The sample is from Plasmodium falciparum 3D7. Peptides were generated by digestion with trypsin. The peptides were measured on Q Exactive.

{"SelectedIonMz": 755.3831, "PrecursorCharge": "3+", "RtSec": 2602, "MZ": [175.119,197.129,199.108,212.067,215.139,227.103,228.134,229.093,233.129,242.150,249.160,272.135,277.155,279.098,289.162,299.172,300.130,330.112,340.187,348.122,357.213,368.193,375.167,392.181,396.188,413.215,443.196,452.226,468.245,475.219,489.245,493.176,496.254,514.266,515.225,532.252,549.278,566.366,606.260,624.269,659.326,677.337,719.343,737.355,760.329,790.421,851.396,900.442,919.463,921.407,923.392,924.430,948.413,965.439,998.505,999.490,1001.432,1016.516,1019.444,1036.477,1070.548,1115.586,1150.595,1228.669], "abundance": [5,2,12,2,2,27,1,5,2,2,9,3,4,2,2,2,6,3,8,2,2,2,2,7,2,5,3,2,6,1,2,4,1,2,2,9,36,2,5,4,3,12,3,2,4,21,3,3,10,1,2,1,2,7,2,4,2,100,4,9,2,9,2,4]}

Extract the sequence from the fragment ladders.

The 3+ precursor at m/z 755.3831 corresponds to a neutral mass of 2263.127 Da.

y ladder, read from the C-terminal end, beginning with water plus a proton (19.018):
y1 175.119: +156.101 = R
y2 289.162: +114.043 = N
y3 452.226: +163.064 = Y
y4 549.278: +97.052 = P
y5 677.337: +128.059 = Q
y6 790.421: +113.084 = L/I
y7 919.463: +129.042 = E
y8 1016.516: +97.053 = P
y9 1115.586: +99.070 = V
y10 1228.669: +113.083 = L/I
Last y ion to MH+: 1035.47 = a gap that this step does not resolve

The b series goes from the N-terminus, and its starting value is a proton (1.007):
b2 277.155: +276.148 = a gap that may be L/I + Y (this step gives no order)
b3 392.181: +115.026 = D
b5 624.269: +232.088 = a gap that may be M + T (this step gives no order)
b6 737.355: +113.086 = L/I
b7 851.396: +114.041 = N
b8 965.439: +114.043 = N
b9 1036.477: +71.038 = A

From these steps alone: <gap 276.148>D<gap 232.088>LNNALVPELQPYNR. L = Leu or Ile.

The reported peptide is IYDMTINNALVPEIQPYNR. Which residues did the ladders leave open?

IY accounts for the 276.148 gap (calc. 276.147).
MT accounts for the 232.088 gap (calc. 232.088).
Its calculated mass is 2263.131 Da, and the precursor gives 2263.127.

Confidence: almost certain, 99%
Fragment annotation: [(175.119, "y1"), (197.129, "internal-VP"), (199.108, "internal-PE-28"), (215.139, "internal-TI"), (227.103, "internal-PE"), (228.134, "internal-IN"), (229.093, "internal-NN"), (242.150, "internal-IQ"), (249.160, "a2"), (272.135, "y2-17"), (277.155, "b2"), (279.098, "internal-YD"), (289.162, "y2"), (299.172, "internal-NAL"), (300.130, "internal-NNA"), (330.112, "internal-DMT-18"), (340.187, "internal-PEI"), (348.122, "internal-DMT"), (375.167, "internal-PYN"), (392.181, "b3"), (413.215, "internal-INNA"), (452.226, "y3"), (468.245, "internal-PEIQ"), (532.252, "y4-17"), (549.278, "y4"), (606.260, "b5-18"), (624.269, "b5"), (677.337, "y5"), (719.343, "b6-18"), (737.355, "b6"), (790.421, "y6"), (851.396, "b7"), (919.463, "y7"), (948.413, "b8-17"), (965.439, "b8"), (998.505, "y8-18"), (999.490, "y8-17"), (1016.516, "y8"), (1019.444, "b9-17"), (1036.477, "b9"), (1115.586, "y9"), (1228.669, "y10")]